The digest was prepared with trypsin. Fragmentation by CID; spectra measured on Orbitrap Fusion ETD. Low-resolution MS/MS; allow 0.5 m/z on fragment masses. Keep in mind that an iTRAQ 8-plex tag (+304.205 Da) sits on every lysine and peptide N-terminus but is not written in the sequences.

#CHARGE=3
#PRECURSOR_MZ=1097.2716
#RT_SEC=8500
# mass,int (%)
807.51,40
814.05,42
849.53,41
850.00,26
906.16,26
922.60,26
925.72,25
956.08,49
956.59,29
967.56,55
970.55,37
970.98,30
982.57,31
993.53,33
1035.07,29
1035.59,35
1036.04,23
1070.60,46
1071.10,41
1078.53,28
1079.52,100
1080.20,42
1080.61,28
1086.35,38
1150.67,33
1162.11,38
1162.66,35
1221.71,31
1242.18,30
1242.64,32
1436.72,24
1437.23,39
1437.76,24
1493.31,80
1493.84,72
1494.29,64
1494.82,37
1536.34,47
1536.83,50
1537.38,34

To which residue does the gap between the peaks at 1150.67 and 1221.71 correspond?
The residue mass of alanine (A) is 71.04, which matches the gap of 71.04.

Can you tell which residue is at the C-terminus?
K = lysine.

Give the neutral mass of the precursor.
It comes to 3288.793 Da, via (m/z − 1.00728) × 3.

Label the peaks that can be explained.
y4 807.51
y5 922.60
y7 1150.67
y8 1221.71
y15++ 1162.11
y20++ 1437.23
b6 967.56
b10++ 849.53
b11++ 906.16
b12++ 970.55
b13++ 1035.59
b14++ 1070.60
b17++ 1242.64

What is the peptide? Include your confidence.
LASYLDKVQALEEANNDLENK
Certainty: 99%
Also possible: none found

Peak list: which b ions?
b6, b10, b11, b12, b13, b14 and b17.